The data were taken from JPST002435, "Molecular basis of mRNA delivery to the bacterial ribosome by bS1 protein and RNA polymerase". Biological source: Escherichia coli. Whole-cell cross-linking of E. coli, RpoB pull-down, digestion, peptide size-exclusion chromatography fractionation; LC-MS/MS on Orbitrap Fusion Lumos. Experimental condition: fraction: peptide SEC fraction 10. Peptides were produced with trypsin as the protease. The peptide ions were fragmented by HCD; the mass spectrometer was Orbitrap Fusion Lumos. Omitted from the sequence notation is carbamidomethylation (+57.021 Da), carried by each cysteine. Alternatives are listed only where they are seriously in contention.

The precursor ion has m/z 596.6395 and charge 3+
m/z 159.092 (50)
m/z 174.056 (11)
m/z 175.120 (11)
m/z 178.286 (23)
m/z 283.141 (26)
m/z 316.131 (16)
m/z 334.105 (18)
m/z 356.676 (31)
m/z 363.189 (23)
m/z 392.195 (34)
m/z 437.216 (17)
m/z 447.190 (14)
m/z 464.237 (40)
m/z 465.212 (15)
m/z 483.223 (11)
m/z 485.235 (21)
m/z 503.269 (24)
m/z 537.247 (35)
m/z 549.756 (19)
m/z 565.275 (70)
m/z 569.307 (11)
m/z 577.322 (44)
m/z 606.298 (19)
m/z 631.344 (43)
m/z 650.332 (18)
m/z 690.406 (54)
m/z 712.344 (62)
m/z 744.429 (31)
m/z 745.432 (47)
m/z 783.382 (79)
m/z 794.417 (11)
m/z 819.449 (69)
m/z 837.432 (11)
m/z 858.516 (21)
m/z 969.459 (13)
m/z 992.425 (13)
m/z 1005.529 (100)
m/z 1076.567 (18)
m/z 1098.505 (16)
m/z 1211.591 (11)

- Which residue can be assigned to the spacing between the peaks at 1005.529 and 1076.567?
  The gap is 71.038, which matches alanine (A), residue mass 71.037.

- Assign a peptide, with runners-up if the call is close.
  HDAIQFAWELLTSEK
Certainty: 0.99
Could also be: -

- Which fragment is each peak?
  {"159.092": "immonium W", "283.141": "b5++", "316.131": "internal WE", "356.676": "b6++", "363.189": "y3", "392.195": "b7++", "437.216": "b4", "464.237": "y4", "485.235": "b8++", "503.269": "y8++", "549.756": "b9++", "565.275": "b5", "577.322": "y5", "606.298": "b10++", "690.406": "y6", "712.344": "b6", "783.382": "b7", "819.449": "y7", "969.459": "b8", "1005.529": "y8", "1076.567": "y9", "1098.505": "b9", "1211.591": "b10"}

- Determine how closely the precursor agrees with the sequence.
  The calculated value is m/z 596.6369, and the resulting error is +4.3 ppm.

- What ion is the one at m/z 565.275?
  The ion at m/z 565.275 is b5, corresponding to the first 5 residues (HDAIQ), charge 1+.